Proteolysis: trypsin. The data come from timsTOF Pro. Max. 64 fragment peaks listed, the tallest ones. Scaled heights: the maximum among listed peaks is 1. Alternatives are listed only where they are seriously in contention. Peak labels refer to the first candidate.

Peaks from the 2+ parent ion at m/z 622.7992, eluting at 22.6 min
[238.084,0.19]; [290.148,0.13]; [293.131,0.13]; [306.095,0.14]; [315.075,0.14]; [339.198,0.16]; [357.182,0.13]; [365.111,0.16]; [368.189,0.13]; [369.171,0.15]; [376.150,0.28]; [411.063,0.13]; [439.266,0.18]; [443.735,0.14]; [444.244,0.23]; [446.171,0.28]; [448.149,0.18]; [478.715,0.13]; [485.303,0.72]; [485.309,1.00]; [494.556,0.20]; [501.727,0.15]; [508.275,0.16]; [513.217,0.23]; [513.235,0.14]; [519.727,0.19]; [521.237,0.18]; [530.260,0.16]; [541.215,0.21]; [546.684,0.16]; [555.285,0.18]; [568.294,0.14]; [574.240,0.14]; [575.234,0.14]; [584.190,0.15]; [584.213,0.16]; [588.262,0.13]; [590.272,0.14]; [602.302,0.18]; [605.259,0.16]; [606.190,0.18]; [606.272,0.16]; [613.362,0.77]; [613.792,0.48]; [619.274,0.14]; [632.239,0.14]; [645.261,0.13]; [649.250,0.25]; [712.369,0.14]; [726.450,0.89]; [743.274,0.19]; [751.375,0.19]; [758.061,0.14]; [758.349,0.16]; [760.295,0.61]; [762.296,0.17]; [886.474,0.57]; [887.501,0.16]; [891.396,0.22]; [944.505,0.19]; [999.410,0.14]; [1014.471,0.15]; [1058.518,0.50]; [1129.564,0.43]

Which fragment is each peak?
y5 = 485.309, y6 +Q = 613.362, y7 +I = 726.450, y8 +C(+57.02) = 886.474, y10 +N(+0.98)G = 1058.518, y11 +A = 1129.564, b6 = 632.239, b7 +Q = 760.295, b10 +PAA = 999.410, b7-NH3 = 743.274, prec-H2O 2+ = 613.792, int N(+0.98)GC(+57.02)I = 446.171

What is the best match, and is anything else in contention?
#1 DAN(+0.98)GC(+57.02)IQPAAVK - 98%

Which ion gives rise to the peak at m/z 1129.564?
Assignment for m/z 1129.564: y11, i.e. the last 11 residues (ANGCIQPAAVK), charge 1+.